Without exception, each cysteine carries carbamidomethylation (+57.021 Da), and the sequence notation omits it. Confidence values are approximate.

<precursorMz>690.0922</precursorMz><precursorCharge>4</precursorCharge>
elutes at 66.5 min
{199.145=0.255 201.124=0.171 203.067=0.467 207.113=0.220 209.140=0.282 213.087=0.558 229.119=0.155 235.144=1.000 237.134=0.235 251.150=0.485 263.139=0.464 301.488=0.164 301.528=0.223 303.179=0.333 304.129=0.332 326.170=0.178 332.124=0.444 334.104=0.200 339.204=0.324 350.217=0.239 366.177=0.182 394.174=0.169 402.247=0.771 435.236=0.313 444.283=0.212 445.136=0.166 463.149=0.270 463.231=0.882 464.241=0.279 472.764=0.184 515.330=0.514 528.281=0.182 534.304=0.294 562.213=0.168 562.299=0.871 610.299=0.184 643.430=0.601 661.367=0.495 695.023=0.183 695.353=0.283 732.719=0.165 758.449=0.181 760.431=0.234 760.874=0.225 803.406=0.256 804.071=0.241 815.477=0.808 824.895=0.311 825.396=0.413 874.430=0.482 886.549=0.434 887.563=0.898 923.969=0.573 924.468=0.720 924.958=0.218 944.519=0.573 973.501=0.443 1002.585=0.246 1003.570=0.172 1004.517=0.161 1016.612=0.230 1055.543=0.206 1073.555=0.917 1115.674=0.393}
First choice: DSFPDLHVVVEDW[Dioxidation]IEEGDKIVQR
Match confidence: 0.85
Mods: dioxidation on W13
Molecular formula: C122H185N31O42
Error: +3.8 ppm
Intensity explained: 57%
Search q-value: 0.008
Peak labels:
mz,ion
303.179,y2
402.247,y3
515.330,y4
643.430,y5
758.449,y6
815.477,y7
944.519,y8
472.764,y8^2+
1073.555,y9
824.895,y13^2+
874.430,y14^2+
923.969,y15^2+
973.501,y16^2+
695.023,y17^3+
732.719,y18^3+
803.406,y20^3+
203.067,b2
562.213,b5
1055.543,y9-18
528.281,y9-18^2+
332.124,b3-18
326.170,internal PDL
350.217,internal LHV
366.177,internal DLH
445.136,internal EDW[Dioxidation]-18
463.149,internal EDW[Dioxidation]
463.231,internal PDLH
562.299,internal PDLHV
661.367,internal PDLHVV
695.353,y17^3+ isotope
825.396,y13^2+ isotope
924.468,y15^2+ isotope

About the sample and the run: Taxonomy: Streptomyces peucetius subsp. caesius. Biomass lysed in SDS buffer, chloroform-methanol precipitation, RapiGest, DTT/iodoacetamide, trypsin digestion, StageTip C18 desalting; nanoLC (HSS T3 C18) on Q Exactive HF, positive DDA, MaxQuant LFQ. The proteins were cleaved with trypsin. Measured on Q Exactive HF (HCD).